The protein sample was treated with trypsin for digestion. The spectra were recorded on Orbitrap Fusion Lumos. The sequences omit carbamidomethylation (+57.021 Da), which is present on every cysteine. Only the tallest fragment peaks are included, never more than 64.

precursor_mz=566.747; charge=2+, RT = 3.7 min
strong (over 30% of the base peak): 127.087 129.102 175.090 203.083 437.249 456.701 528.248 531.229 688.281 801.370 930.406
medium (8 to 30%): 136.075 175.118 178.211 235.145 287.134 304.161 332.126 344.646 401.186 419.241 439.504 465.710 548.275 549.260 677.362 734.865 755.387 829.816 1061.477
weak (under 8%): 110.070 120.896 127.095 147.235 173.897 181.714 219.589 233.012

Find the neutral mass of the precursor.
Neutral mass: 1131.479 Da; formula: (m/z − 1.00728) × 2.

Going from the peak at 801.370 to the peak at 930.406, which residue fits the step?
The observed gap, 129.036, agrees with the residue mass of glutamate (E), 129.043.

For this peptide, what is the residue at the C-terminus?
R, arginine.

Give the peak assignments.
175.118 (y1), 304.161 (y2), 528.248 (y4), 688.281 (y5), 344.646 (y5++), 801.370 (y6), 401.186 (y6++), 930.406 (y7), 465.710 (y7++), 531.229 (y8++), 203.083 (b2), 332.126 (b3), 287.134 (y2-NH3), 456.701 (y7-H2O++), 175.090 (a2), 110.070 (imm. H)

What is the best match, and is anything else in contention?
* AMELCSHER	high

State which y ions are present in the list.
y1, y2, y4, y5, y6, y7 and y8.

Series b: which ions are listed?
b2 and b3.